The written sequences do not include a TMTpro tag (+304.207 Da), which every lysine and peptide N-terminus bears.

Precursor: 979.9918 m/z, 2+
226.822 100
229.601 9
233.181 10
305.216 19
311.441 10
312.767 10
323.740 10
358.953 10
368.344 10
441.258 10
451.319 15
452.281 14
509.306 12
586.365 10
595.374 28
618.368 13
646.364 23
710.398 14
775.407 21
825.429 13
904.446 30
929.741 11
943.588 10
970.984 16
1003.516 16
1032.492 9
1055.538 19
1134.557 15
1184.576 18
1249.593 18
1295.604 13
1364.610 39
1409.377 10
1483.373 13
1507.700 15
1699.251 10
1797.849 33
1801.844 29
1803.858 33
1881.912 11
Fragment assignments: intact tag (305.216); y1+ (451.319); b1+ (452.281); b2+ (509.306); y3+ (595.374); a3+ (618.368); b3+ (646.364); y4+ (710.398); b4+ (775.407); y5+ (825.429); b5+ (904.446); parent-H2O++ (970.984); b6+ (1003.516); y7+ (1055.538); b7+ (1134.557); y8+ (1184.576); b8+ (1249.593); y9-H2O+ (1295.604); b9+ (1364.610); y11+ (1507.700)
Proposed peptide: FGHEEVMDDGSK
Confidence: almost certain
Calculated monoisotopic mass: 1957.9701 Da
Precursor mass error: -0.5 ppm
Cleavages seen: 10 of 11
From protein: Cytochrome c oxidase subunit 2 (ctaC, Q6MR15)
Location: 256-267
Precursor neutral mass: 1957.969 Da
Order not shown by the fragments: G10-S11

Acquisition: Sample from Bdellovibrio bacteriovorus HD100. Sample details: strain: HD100 and K-12 MG1655; material: cell pellet; genotype: wild type; medium: Ca/HEPES buffer. Protease: trypsin. Analysis was carried out on Orbitrap Fusion Lumos.